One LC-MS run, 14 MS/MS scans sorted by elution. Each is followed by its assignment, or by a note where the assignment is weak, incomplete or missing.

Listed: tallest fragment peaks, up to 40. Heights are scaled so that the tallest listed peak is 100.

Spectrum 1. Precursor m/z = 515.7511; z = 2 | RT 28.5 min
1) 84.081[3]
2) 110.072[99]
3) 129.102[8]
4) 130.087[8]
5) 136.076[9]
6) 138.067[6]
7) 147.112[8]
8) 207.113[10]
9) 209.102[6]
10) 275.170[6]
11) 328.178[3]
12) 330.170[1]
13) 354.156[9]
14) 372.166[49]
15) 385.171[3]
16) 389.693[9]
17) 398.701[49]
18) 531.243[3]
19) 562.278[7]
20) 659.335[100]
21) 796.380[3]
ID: YAHPGTEGAK (0.99)
Mods: none
Precursor mass error: -0.3 ppm
Neutral mass: 1029.488 Da
Fragment assignments: K-17 immonium = 84.081, H immonium = 110.072, y1-18 = 129.102, y1-17 = 130.087, Y immonium = 136.076, y1 = 147.112, a2 = 207.113, internal AH = 209.102, y3 = 275.170, y7(2+) = 330.170, b3-18 = 354.156, b3 = 372.166, internal PGTE = 385.171, y8-18(2+) = 389.693, y8(2+) = 398.701, y6 = 562.278, y7 = 659.335, y8 = 796.380

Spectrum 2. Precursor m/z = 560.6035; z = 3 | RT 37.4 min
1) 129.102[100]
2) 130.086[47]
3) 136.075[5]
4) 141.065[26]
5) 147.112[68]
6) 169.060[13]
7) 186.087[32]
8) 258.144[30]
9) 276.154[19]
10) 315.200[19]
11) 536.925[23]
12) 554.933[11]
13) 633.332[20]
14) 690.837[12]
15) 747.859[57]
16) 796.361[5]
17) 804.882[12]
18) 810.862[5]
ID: ANNDQKRDEGYIEK (0.90)
Mods: none
Precursor mass error: -1.4 ppm
Neutral mass: 1678.789 Da
Fragment assignments: y1-18 = 129.102, y1-17 = 130.086, Y immonium = 136.075, y1 = 147.112, b2-17 = 169.060, b2 = 186.087, y2-18 = 258.144, y2 = 276.154, y13(3+) = 536.925, prec-17(3+) = 554.933, y10(2+) = 633.332, y11(2+) = 690.837, y12(2+) = 747.859, y13-17(2+) = 796.361, y13(2+) = 804.882

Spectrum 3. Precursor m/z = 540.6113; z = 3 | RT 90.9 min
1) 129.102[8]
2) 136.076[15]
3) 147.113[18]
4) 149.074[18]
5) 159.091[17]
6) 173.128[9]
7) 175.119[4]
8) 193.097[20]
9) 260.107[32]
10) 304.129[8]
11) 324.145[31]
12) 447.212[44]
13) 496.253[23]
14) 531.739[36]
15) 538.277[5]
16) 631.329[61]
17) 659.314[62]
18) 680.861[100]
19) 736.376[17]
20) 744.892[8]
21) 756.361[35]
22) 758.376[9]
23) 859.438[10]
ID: MQVSVENTSALERR (0.90)
Mods: none
Precursor mass error: +1.5 ppm
Neutral mass: 1618.812 Da
Fragment assignments: y1 = 175.119, b2 = 260.107, y9(2+) = 538.277, y11(2+) = 631.329, y12(2+) = 680.861, y13-17(2+) = 736.376, y13(2+) = 744.892

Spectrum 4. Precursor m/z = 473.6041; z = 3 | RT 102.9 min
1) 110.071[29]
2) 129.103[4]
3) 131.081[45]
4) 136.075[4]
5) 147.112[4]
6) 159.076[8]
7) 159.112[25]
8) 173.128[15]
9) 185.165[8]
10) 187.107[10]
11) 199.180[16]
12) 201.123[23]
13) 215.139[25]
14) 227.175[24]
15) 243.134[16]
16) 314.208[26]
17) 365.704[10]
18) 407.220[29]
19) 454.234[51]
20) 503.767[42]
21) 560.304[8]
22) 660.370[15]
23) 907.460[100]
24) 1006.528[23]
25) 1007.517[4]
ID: VSLIVPTRDQYK (0.99)
Mods: none
Precursor mass error: -1.7 ppm
Neutral mass: 1417.790 Da
Fragment assignments: y1-18 = 129.103, Y immonium = 136.075, y1 = 147.112, a2 = 159.112, internal SL-28 = 173.128, b2 = 187.107, internal LI-28 = 199.180, internal SL = 201.123, internal LI = 227.175, internal SLI = 314.208, y7(2+) = 454.234, y8(2+) = 503.767, y9(2+) = 560.304, y11(2+) = 660.370, y7 = 907.460, y8 = 1006.528

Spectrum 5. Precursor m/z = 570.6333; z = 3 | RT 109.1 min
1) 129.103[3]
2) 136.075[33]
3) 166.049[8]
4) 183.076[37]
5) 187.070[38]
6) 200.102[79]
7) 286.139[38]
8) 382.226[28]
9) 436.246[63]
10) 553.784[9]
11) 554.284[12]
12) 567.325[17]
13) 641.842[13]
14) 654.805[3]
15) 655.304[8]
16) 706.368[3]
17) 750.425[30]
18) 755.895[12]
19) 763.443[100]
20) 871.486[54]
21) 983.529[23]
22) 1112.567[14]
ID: AQVEGLEGYPVYTRK (0.60) or AQIDGLEGYPVYTRK (0.35)
More than one sequence is compatible with the scan.
Neutral mass: 1708.878 Da
Fragment assignments under the best match: y1-18 = 129.103, Y immonium = 136.075, b2-17 = 183.076, internal EG = 187.070, b2 = 200.102, internal VEG = 286.139, y6(2+) = 382.226, y4 = 567.325, y11(2+) = 641.842, y12(2+) = 706.368, y13(2+) = 755.895, y6 = 763.443, y8 = 983.529, y9 = 1112.567

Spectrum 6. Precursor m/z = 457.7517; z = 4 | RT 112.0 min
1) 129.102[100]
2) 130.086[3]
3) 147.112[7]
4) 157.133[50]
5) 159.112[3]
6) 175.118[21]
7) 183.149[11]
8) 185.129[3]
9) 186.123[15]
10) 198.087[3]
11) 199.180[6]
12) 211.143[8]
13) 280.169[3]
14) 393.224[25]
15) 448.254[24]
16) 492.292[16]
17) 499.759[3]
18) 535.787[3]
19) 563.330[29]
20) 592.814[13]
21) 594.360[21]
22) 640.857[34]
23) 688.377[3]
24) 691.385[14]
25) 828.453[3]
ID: QSFGKPLIEHQAVAFR (0.99)
Mods: none
Precursor mass error: -0.8 ppm
Neutral mass: 1826.978 Da
Fragment assignments: y1 = 175.118, b2-18 = 198.087, y3 = 393.224, y4 = 492.292, y9(2+) = 535.787, y5 = 563.330, y11(2+) = 640.857, y6 = 691.385, y7 = 828.453

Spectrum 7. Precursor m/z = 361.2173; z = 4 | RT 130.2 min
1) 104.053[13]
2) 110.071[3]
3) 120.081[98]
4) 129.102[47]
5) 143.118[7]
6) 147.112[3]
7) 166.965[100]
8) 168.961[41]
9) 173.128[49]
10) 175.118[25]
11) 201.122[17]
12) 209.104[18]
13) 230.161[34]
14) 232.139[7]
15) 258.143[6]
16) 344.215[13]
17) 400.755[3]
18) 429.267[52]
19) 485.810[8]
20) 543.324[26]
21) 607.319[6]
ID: SLGVDLGIIDKRR (0.99)
Mods: none
Precursor mass error: -0.8 ppm
Neutral mass: 1440.840 Da
Fragment assignments: a2 = 173.128, y1 = 175.118, b2 = 201.122, y3(2+) = 230.161, b3 = 258.143, y5(2+) = 344.215, y6(2+) = 400.755, y7(2+) = 429.267, y8(2+) = 485.810, y9(2+) = 543.324

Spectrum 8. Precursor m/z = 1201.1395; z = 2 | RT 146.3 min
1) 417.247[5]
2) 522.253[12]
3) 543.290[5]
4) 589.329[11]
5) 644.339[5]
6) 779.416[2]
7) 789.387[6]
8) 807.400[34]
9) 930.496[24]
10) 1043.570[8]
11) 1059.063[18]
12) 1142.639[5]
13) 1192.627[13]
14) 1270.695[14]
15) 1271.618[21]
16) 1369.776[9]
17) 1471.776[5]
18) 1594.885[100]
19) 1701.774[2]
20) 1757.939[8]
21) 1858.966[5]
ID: WVKETYPQVQVIGGNIATGAAAK (0.90)
Mods: none
Precursor mass error: -6.5 ppm
Neutral mass: 2400.264 Da
Fragment assignments: y5 = 417.247, internal KETY = 522.253, b4 = 543.290, y7 = 589.329, b5 = 644.339, b6-18 = 789.387, b6 = 807.400, y11 = 930.496, y12 = 1043.570, y13 = 1142.639, prec-17(2+) = 1192.627, y14 = 1270.695, y15 = 1369.776, b12 = 1471.776, y17 = 1594.885, y18 = 1757.939, y19 = 1858.966

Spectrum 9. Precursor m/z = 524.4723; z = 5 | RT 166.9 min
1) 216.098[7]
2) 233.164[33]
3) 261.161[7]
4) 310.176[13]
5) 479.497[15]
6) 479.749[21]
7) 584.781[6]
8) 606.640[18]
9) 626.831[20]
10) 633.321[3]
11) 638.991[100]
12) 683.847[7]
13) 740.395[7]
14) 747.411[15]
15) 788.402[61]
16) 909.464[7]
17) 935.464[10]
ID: GAMFALLPGGSHLNPHRDPFAGSLR (0.90)
Mods: none
Precursor mass error: -3.2 ppm
Neutral mass: 2617.325 Da
Fragment assignments: internal AGS = 216.098, y17(3+) = 606.640, b13(2+) = 626.831, y18(3+) = 638.991, b14(2+) = 683.847, y13(2+) = 740.395, y7 = 747.411, y17(2+) = 909.464

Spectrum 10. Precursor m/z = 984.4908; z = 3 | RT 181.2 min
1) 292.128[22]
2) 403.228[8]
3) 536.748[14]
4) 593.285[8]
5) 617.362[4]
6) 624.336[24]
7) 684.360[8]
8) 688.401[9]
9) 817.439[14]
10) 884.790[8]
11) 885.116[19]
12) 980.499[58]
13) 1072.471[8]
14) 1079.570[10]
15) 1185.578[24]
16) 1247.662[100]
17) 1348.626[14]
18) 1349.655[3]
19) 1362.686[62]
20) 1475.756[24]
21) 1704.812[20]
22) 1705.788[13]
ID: EGSEVKEGQQLYQIDPAVYEATLANAK (0.90)
Mods: none
Precursor mass error: -1.8 ppm
Neutral mass: 2950.451 Da
Fragment assignments: internal YQ = 292.128, y4 = 403.228, b10(2+) = 536.748, b11(2+) = 593.285, y6 = 617.362, y12(2+) = 624.336, y7 = 688.401, y8 = 817.439, y9 = 980.499, b10 = 1072.471, y10 = 1079.570, b11 = 1185.578, y12 = 1247.662, b12 = 1348.626, y13 = 1362.686, y14 = 1475.756, b15 = 1704.812

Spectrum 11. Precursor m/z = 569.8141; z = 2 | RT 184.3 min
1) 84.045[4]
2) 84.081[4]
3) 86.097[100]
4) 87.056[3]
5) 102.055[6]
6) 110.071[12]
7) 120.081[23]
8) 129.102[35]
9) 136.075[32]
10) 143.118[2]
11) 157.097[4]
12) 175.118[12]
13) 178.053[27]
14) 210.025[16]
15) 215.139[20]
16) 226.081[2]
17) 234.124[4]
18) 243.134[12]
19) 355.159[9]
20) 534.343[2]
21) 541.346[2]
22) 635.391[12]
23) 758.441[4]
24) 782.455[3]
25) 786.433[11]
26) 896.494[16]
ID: LENFTVIFR (0.99)
Mods: none
Precursor mass error: -4.0 ppm
Neutral mass: 1137.614 Da
Fragment assignments: E-18 immonium = 84.045, L/I immonium = 86.097, N immonium = 87.056, E immonium = 102.055, F immonium = 120.081, y1 = 175.118, a2 = 215.139, b2 = 243.134, y4 = 534.343, y5 = 635.391, y6 = 782.455, y7 = 896.494

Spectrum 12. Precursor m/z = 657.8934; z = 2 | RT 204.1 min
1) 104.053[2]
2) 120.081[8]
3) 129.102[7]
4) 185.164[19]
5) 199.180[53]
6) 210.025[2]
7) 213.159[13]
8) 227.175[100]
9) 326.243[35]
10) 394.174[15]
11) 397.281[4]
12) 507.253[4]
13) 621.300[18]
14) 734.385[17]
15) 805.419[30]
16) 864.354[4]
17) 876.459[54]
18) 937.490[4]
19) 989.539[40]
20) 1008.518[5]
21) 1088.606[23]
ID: LLVLAALNLC(+57.02)SK (0.99)
Mods: carbamidomethylation on C10
Precursor mass error: -1.4 ppm
Neutral mass: 1313.772 Da
Fragment assignments: y1-18 = 129.102, internal LV-28 = 185.164, a2 = 199.180, internal LV = 213.159, b2 = 227.175, b3 = 326.243, y3 = 394.174, internal LVLA = 397.281, y4 = 507.253, y5 = 621.300, y6 = 734.385, y7 = 805.419, y8 = 876.459, y9 = 989.539, y10 = 1088.606

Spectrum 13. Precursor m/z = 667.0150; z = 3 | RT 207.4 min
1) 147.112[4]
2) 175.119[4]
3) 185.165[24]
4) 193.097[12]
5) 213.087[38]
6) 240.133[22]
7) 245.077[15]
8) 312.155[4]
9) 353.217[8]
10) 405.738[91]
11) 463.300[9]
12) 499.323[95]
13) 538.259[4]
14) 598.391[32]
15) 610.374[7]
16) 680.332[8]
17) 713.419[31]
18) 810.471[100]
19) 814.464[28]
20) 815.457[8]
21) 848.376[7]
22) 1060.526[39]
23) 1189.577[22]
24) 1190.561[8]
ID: VLLHFGFMDEPDVPAALK (0.90) or VILHFGFMDEPDVPAALK (0.05)
The I/L forms fit the peaks equally well.
Mods: none
Precursor mass error: -2.6 ppm
Neutral mass: 1998.023 Da
Fragment assignments under the best match: y1 = 147.112, a2 = 185.165, internal PD = 213.087, internal PAA = 240.133, internal DE = 245.077, internal PDV = 312.155, internal PAAL = 353.217, y8(2+) = 405.738, b4 = 463.300, y5 = 499.323, y6 = 598.391, b5 = 610.374, y7 = 713.419, y8 = 810.471, b7 = 814.464, b9 = 1060.526, b10 = 1189.577

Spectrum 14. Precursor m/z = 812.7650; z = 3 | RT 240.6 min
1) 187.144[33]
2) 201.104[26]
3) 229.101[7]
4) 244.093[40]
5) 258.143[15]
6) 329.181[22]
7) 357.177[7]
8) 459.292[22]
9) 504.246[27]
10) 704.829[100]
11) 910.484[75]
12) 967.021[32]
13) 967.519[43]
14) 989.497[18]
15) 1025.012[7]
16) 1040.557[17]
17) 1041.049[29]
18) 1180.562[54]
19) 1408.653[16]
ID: AGDLFIGKEEASLRDIFDALQK (0.90)
Mods: none
Precursor mass error: +1.4 ppm
Neutral mass: 2435.273 Da
Fragment assignments: b3 = 244.093, y2-17 = 258.143, a4 = 329.181, b4 = 357.177, y4 = 459.292, b5 = 504.246, y16(2+) = 910.484, y17(2+) = 967.021, y17(2+) isotope = 967.519, b18(2+) = 989.497, b19(2+) = 1025.012, y18(2+) = 1040.557

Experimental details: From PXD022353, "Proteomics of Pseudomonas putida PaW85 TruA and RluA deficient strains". The sample was obtained from Pseudomonas putida KT2440. Conditions of this sample: strain: PaW85 (KT2440 isogenic); material: whole cells; genotype: wild type; medium: M9 glucose + casamino acids; time: mid-log phase. Proteolysis was carried out with trypsin. Instrument: LTQ Orbitrap XL.